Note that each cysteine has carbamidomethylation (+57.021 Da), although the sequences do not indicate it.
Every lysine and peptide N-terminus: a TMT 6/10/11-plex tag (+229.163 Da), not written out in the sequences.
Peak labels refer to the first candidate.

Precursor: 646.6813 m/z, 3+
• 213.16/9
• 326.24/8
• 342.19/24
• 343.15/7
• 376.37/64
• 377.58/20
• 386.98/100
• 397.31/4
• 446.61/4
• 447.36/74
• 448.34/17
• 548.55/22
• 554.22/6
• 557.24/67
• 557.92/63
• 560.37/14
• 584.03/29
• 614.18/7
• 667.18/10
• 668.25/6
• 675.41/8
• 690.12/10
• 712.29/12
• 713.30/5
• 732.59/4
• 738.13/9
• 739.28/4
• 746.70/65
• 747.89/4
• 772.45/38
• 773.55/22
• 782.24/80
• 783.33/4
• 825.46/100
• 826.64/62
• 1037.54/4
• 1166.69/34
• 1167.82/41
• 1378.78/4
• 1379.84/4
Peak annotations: 376.37 = y1 +K; 447.36 = y2 +A; 560.37 = y3 +L; 675.41 = y4 +D; 772.45 = y5 +P; 386.98 = y5(2+); 557.24 = y8(2+) +PDE; 614.18 = y9(2+) +L; 712.29 = b4; 825.46 = b5 +L; 1037.54 = b7 +PD; 1166.69 = b8 +E; 584.03 = b8(2+); 1378.78 = b10 +PD; 690.12 = b10(2+); 746.70 = b11(2+) +L; 782.24 = b12(2+) +A; 548.55 = y8-H2O(2+); 448.34 = y2 isotope; 713.30 = b4 isotope; 826.64 = b5 isotope; 1379.84 = b10 isotope
Assignment: YDGFLPDEPDLAK (near certain, 99%)
Theoretical neutral mass: 1937.0188 Da
Bond coverage: 8 of 12
Species: Paratrimastix pyriformis
Neutral mass: 1937.022 Da
Residues the ladder does not order: Y1-F4, P6-D7

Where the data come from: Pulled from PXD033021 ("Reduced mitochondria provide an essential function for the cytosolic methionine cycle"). The material is from Paratrimastix pyriformis. Recorded for this sample: material: cells; tmt channels: differential centrifugation subcellular fractions (LOPIT). The peptides come from proteins digested with trypsin. These are CID spectra acquired on Orbitrap Fusion. The fragment scans are low resolution (about ±0.5 m/z).